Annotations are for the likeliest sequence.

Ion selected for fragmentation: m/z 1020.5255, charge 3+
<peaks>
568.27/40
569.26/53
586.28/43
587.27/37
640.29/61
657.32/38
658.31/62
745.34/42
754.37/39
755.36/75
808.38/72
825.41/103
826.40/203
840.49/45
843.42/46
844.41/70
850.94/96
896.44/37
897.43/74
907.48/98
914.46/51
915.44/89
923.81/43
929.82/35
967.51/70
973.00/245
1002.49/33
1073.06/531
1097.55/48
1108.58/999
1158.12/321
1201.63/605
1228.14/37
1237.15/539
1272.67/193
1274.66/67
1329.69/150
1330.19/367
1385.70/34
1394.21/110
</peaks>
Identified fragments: y15^2+ = 850.94; y16^2+ +L = 907.48; y17^2+ +M = 973.00; y19^2+ +SL = 1073.06; y20^2+ +A = 1108.58; y21^2+ +V = 1158.12; y22^2+ +S = 1201.63; y23^2+ +A = 1237.15; y24^2+ +A = 1272.67; y25^2+ +N[Deamidated] = 1330.19; y26^2+ +Q = 1394.21; y27^3+ +L = 967.51; b6 = 586.28; b7 +A = 657.32; b9 +SV = 843.42; b10 +A = 914.46; y23-H2O^2+ = 1228.14; y26-NH3^2+ = 1385.70; b6-H2O = 568.27; b6-NH3 = 569.26; b7-NH3 = 640.29; b9-H2O = 825.41; b9-NH3 = 826.40; b10-H2O = 896.44; b10-NH3 = 897.43; b12-NH3 = 1097.55
Rank 1: SALQN[Deamidated]AASVASLMLTTEVMIADIPEKEPK as its M+1 isotope
P(correct): 0.55
Alternatives: SALQ[Deamidated]NAASVASLMLTTEVMIADIPEKEPK as its M+1 isotope (prob. 0.35)

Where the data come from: The study develops a proteomic stable isotope probing method that identifies and quantifies 15N incorporation into thousands of proteins from microbial community samples. It was validated with acid mine drainage biofilm standards of known 15N enrichment and then used to follow 15N flow from established into regrowing biofilms over time. These runs are repeat injections of one dynamic SIP sample at the first time point. Sample conditions: organism: acid mine drainage microbial community; material: biofilm; time: time point 0; setting: laboratory bioreactor, 40 °C, aerobic. The peptides result from digestion with trypsin. These are CID spectra acquired on LTQ Orbitrap Velos.